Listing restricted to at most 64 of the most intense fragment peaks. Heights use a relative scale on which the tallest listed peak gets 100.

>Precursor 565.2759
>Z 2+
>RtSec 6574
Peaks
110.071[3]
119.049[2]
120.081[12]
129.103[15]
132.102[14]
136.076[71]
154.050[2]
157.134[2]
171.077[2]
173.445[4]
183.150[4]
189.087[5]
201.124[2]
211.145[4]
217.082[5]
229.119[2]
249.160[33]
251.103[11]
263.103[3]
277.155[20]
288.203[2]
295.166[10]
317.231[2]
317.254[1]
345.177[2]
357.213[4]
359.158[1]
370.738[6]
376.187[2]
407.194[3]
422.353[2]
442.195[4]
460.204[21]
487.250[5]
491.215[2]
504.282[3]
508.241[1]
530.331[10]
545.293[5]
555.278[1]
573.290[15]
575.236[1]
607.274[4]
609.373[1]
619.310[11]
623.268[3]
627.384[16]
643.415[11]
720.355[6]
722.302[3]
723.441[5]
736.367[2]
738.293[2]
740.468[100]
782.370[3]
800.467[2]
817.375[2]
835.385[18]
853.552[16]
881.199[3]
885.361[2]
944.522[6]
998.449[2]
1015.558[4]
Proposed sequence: SEKDIFDYI (prob. 99%)
Mods: none | Monoisotopic mass: 1128.5339 Da | Backbone bonds with an ion: 7 of 8 | From protein: DNA polymerase beta (POLB, P06746) | Species: Homo sapiens | Measured neutral mass: 1128.537 Da | Order not shown by the fragments: S1-E2
Peak annotations: Imm-F at 120.081 | y1 at 132.102 | Imm-Y at 136.076 | a2 at 189.087 | b2 at 217.082 | y2-H2O at 277.155 | y2 at 295.166 | b3 at 345.177 | int. KDI at 357.213 | int. DIF at 376.187 | b4-H2O at 442.195 | b4 at 460.204 | b8-NH3++ at 491.215 | int. KDIF at 504.282 | a5 at 545.293 | b5-H2O at 555.278 | b5 at 573.290 | b6 at 720.355 | b7-H2O at 817.375 | b7 at 835.385 | b8 at 998.449

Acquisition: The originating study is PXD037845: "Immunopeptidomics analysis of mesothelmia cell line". The origin of the sample is Homo sapiens. No protease digestion was performed before the peptides were measured. Analysis was carried out on Orbitrap Fusion.